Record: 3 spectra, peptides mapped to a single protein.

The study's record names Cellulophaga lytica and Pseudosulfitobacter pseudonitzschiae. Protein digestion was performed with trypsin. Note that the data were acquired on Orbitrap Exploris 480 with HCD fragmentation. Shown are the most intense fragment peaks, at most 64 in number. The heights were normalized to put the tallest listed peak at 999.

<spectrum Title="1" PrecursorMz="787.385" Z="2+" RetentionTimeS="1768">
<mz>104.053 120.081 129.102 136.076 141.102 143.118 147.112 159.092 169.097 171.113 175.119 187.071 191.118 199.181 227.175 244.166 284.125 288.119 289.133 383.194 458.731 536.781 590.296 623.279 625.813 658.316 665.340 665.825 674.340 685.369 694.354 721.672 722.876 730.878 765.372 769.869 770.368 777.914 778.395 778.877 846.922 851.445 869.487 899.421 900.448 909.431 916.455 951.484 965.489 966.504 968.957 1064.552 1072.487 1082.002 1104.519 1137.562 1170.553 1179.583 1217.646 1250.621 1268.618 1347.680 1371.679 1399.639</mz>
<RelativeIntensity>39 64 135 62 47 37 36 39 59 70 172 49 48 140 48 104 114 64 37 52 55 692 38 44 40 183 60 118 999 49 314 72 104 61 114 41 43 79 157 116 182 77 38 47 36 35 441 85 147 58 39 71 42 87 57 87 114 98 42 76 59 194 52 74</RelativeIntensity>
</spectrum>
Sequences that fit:
  GETVDRPPVWMMR 99%
Annotated peaks: y8++ (536.781), y7+ (916.455), y11++ (694.354), b6+ (658.316), y1+ (175.119), prec-NH3++ (778.877), y9-NH3+ (1170.553), b10+ (1137.562), b9+ (951.484), b12+ (1399.639), b3+ (288.119), b11+ (1268.618), y7++ (458.731), b2+ (187.071), y7-NH3+ (899.421), y4+ (623.279), b11-H2O++ (625.813), imm W (159.092), imm M (104.053), y2-NH3+ (289.133)

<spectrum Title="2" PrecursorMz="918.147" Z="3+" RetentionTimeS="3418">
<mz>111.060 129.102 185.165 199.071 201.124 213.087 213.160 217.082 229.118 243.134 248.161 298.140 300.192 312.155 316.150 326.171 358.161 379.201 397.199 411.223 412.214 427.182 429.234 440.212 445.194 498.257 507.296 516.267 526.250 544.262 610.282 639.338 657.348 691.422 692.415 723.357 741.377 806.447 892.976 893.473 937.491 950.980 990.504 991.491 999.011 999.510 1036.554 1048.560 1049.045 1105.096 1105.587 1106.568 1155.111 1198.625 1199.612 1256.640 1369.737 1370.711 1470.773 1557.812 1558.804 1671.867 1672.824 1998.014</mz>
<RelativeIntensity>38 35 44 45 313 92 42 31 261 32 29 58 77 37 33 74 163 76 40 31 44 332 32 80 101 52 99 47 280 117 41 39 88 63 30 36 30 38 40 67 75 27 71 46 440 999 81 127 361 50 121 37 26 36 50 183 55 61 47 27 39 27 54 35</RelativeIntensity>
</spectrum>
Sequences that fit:
  DLESVIVPDINSTLGYVMDAIKMTK 99%
Annotated peaks: y18++ 13C (999.510), y18++ (999.011), b4-H2O+ (427.182), a2+ (201.124), b5-H2O+ (526.250), b2+ (229.118), y11+ (1256.640), b3+ (358.161), b5+ (544.262), b4+ (445.194), y4+ (507.296), internal PD (213.087), b6+ (657.348), y9+ (1036.554), internal PDIN (440.212), internal SVI (300.192), y3+ (379.201), y8+ (937.491), internal PDI (326.171), y18-NH3++ (990.504), y16++ 13C (893.473), y6+ (691.422), internal ESV-H2O (298.140), y12+ (1369.737), y10+ (1199.612), y20++ (1105.096), a5+ (516.267), y13+ (1470.773), internal ES-H2O (199.071), internal VI-CO (185.165), internal VI (213.160), y16++ (892.976), y14+ 13C (1558.804), b6-H2O+ (639.338), y7+ (806.447), internal VPD (312.155), y1-H2O+ (129.102), internal ESV (316.150), internal LE (243.134), internal LESV (429.234), internal ES (217.082), y2+ (248.161), y14+ (1557.812), y15+ (1671.867)

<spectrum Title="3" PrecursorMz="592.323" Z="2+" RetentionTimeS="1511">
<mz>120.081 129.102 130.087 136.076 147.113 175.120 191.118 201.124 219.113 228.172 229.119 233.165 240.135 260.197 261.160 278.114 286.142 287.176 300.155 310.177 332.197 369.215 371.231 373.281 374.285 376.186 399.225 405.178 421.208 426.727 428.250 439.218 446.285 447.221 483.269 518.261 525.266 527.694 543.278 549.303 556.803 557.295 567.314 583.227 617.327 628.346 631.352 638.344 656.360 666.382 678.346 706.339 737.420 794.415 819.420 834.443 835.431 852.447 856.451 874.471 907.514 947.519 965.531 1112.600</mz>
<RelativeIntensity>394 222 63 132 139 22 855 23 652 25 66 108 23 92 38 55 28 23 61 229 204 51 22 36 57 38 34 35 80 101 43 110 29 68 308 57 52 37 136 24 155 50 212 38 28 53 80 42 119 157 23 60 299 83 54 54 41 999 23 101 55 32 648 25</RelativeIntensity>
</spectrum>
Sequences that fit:
  AFIDAVKEYK 99%
Annotated peaks: y7+ (852.447), a2+ (191.118), b2+ (219.113), y8+ (965.531), imm F (120.081), y8++ (483.269), y6+ (737.420), y2+ (310.177), y1-H2O+ (129.102), y4+ (567.314), b3+ (332.197), y5+ (666.382), y9++ (556.803), y1+ (147.113), imm Y (136.076), y3+ (439.218), internal FI-CO (233.165), b8+ (874.471), y7++ (426.727), y3-H2O+ (421.208), b4+ (447.221), internal ID (229.119), y1-NH3+ (130.087), internal IDA (300.155), b5+ (518.261), y7-H2O+ (834.443), y6++ (369.215), internal AVKE (428.250), internal FI (261.160), internal FID (376.186), internal IDAV (399.225), y8-H2O+ (947.519), b6+ (617.327), internal DAV (286.142), internal VK (228.172), y9+ (1112.600), y4-H2O+ (549.303), internal ID-CO (201.124), b8-H2O+ (856.451)

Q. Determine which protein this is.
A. Uroporphyrinogen decarboxylase (hemE, F0R9P1, Cellulophaga lytica).

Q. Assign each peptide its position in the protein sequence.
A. GETVDRPPVWMMR (13-25), DLESVIVPDINSTLGYVMDAIKMTK (105-129), AFIDAVKEYK (331-340).

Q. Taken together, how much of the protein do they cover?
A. 48 out of 342 residues (14%).